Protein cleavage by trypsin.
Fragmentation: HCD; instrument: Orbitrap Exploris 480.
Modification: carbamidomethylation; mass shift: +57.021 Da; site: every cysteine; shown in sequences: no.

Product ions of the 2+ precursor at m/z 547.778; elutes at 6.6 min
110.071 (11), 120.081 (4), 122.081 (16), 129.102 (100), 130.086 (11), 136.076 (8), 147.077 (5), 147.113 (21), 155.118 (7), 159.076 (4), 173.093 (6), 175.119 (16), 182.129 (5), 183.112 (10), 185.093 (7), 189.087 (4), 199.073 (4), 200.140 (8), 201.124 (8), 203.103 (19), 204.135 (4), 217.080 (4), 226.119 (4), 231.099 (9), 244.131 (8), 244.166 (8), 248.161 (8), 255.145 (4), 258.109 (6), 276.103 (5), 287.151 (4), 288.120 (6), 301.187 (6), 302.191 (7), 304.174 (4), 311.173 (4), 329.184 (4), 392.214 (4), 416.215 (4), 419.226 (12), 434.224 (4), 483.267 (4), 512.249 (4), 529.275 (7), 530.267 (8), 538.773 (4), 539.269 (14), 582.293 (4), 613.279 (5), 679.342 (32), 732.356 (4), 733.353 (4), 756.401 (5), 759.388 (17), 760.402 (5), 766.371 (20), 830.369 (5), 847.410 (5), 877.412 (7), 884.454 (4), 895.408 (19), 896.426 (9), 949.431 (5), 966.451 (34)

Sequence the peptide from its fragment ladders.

Neutral precursor mass: 1093.541 Da, from m/z 547.778 at charge 2+.

y series, C-terminal end first, starting from the mass of water plus a proton (19.018):
y1 147.113: +128.095 = K
y2 248.161: +101.048 = T
y4 419.226: +171.065 = maybe G + N; order not shown
y5 582.293: +163.067 = Y
y6 679.342: +97.049 = P
y7 766.371: +87.029 = S
y8 895.408: +129.037 = E
y9 966.451: +71.043 = A
Difference between MH+ and the last y ion: 128.10 = K

b series read N-terminus first; origin at a proton (1.007):
b2 200.140: +199.133 = maybe A + K; order not shown
b3 329.184: +129.044 = E
b4 416.215: +87.031 = S
b ion 733.353: +317.138 = maybe M + W; order not shown
b ion 847.410: +114.057 = N
From the last b ion up to MH+ less water: 229.13 = maybe K + T; order not shown

b 733.353 plus y 419.226 differs from the neutral mass plus two protons by 57.02 = G

Peptide: KAESPYGNTK | calculated mass: 1093.540 Da.

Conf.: almost certain
Annotated peaks: y1-H2O at 129.102, y1-NH3 at 130.086, imm Y at 136.076, y1 at 147.113, b2-H2O at 182.129, b2-NH3 at 183.112, SP internal at 185.093, ES-CO internal at 189.087, ES-H2O internal at 199.073, b2 at 200.140, ES internal at 217.080, y2 at 248.161, AES internal at 288.120, a3 at 301.187, b3-H2O at 311.173, b3 at 329.184, b4 at 416.215, y4 at 419.226, prec-H2O++ at 538.773, prec-NH3++ at 539.269, y5 at 582.293, y6 at 679.342, b7 at 733.353, y7 at 766.371, b8-NH3 at 830.369, b8 at 847.410, y8-H2O at 877.412, y8 at 895.408, y9-NH3 at 949.431, y9 at 966.451